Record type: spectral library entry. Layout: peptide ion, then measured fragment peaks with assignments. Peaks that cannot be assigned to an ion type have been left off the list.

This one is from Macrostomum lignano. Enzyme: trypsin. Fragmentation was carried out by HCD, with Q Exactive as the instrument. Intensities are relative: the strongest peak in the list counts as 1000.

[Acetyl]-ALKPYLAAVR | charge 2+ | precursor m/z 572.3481
136.076 [51] <Y immonium>, 158.092 [25] <y1-NH3>, 175.119 [155] <y1>, 257.161 [22] <y2-NH3>, 345.224 [28] <y3>
374.207 [67] <internal-PYL>, 395.235 [29] <y7++>, 416.261 [40] <y4>, 445.245 [32] <internal-PYLA>, 516.283 [39] <internal-PYLAA>
529.347 [62] <y5>, 692.409 [67] <y6>, 772.439 [32] <y7-NH3>, 789.463 [1000] <y7>, 917.559 [49] <y8>
Conf.: 99%

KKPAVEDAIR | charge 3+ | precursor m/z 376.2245
102.056 [178] <E immonium>, 112.087 [87] <R-NH3 immonium>, 129.102 [1000] <b2++>, 158.093 [155] <y1-NH3>, 175.119 [872] <y1>
240.171 [625] <b2-NH3>, 257.197 [72] <b2>, 268.165 [66] <internal-PAV>, 271.176 [68] <y2-NH3>, 288.203 [157] <y2>
359.240 [459] <y3>, 474.268 [496] <y4>, 585.300 [211] <y5-H2O>, 603.310 [407] <y5>
Conf.: 99%

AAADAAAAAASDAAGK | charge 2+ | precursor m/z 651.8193
115.087 [478] <a2>, 129.102 [269] <y1-H2O>, 130.086 [57] <y1-NH3>, 141.066 [59] <internal-AS-H2O>, 143.082 [1000] <b2>
147.113 [100] <y1>, 159.076 [68] <internal-AS>, 186.124 [70] <a3>, 187.071 [172] <internal-AD>, 204.134 [269] <y2>
212.103 [47] <internal-AAS-H2O>, 214.119 [513] <b3>, 230.113 [37] <internal-AAS>, 257.161 [121] <y3-H2O>, 258.108 [792] <internal-AAD>
274.103 [72] <internal-ASD>, 275.171 [292] <y3>, 285.156 [351] <internal-AAAA>, 301.151 [105] <a4>, 311.135 [240] <b4-H2O>
328.198 [73] <y4-H2O>, 329.145 [965] <b4>, 345.140 [113] <internal-AASD>, 346.208 [384] <y4>, 372.188 [220] <y9-H2O++>
382.173 [345] <b5-H2O>, 400.183 [716] <b5>, 443.225 [118] <y5-H2O>, 453.210 [187] <b6-H2O>, 461.236 [184] <y5>
471.220 [493] <b6>, 514.265 [45] <a7>, 524.247 [90] <b7-H2O>, 530.258 [53] <y6-H2O>, 542.257 [281] <b7>
548.268 [354] <y6>, 613.294 [113] <b8>, 619.305 [490] <y7>, 684.331 [43] <b9>, 690.342 [691] <y8>
743.369 [45] <y9-H2O>, 761.379 [820] <y9>, 832.417 [856] <y10>, 903.454 [577] <y11>, 974.490 [223] <y12>
1089.517 [151] <y13>, 1160.552 [64] <y14>
Conf.: 99%

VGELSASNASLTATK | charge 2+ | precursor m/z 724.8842
102.056 [348] <E immonium>, 129.103 [428] <a2>, 130.086 [72] <y1-NH3>, 131.082 [43] <internal-SA-CO>, 141.066 [37] <internal-SA-H2O>
147.113 [132] <y1>, 157.097 [668] <b2>, 159.076 [71] <internal-SA>, 173.092 [91] <internal-TA>, 173.129 [60] <internal-LS-CO>
183.113 [60] <internal-LS-H2O>, 187.072 [340] <internal-GE>, 197.129 [131] <internal-LT-H2O>, 201.123 [92] <internal-LS>, 215.140 [151] <internal-LT>
225.124 [52] <internal-EL-H2O>, 230.150 [45] <y2-H2O>, 243.134 [146] <internal-EL>, 248.161 [162] <y2>, 254.150 [119] <internal-LSA-H2O>
258.145 [182] <a3>, 272.160 [50] <internal-LSA>, 273.120 [41] <internal-ASN>, 282.144 [44] <internal-GEL-H2O>, 286.140 [1000] <b3>
300.156 [423] <internal-GEL>, 319.198 [173] <y3>, 371.230 [112] <a4>, 387.187 [87] <internal-GELS>, 399.223 [59] <b4>
402.234 [40] <y4-H2O>, 420.246 [353] <y4>, 533.331 [97] <y5>, 620.361 [220] <y6>, 691.399 [136] <y7>
805.446 [132] <y8>, 874.462 [46] <y9-H2O>, 892.475 [446] <y9>, 963.511 [312] <y10>, 1032.537 [96] <y11-H2O>
1033.519 [75] <y11-NH3>, 1050.543 [660] <y11>, 1163.629 [140] <y12>, 1349.682 [59] <y14>
Conf.: 99%

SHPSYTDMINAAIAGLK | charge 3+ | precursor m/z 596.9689
104.053 [1000] <M immonium>, 110.072 [413] <H immonium>, 129.102 [864] <y1-H2O>, 130.086 [208] <y1-NH3>, 136.076 [639] <Y immonium>
147.113 [394] <y1>, 225.098 [716] <b2>, 242.149 [169] <internal-IAG>, 256.165 [128] <internal-AAI>, 257.125 [369] <internal-NAA>
260.197 [228] <y2>, 299.171 [257] <internal-INA>, 313.186 [198] <internal-AIAG>, 317.218 [534] <y3>, 328.144 [81] <b6-H2O++>
330.143 [92] <internal-PSY-H2O>, 348.155 [122] <internal-PSY>, 370.207 [224] <internal-INAA>, 388.256 [785] <y4>, 501.338 [405] <y5>
564.230 [711] <internal-PSYTD>, 572.377 [565] <y6>, 643.414 [369] <y7>, 757.458 [916] <y8>, 788.322 [715] <b7>
870.542 [82] <y9>, 891.365 [144] <a8>, 919.360 [425] <b8>
Conf.: 99%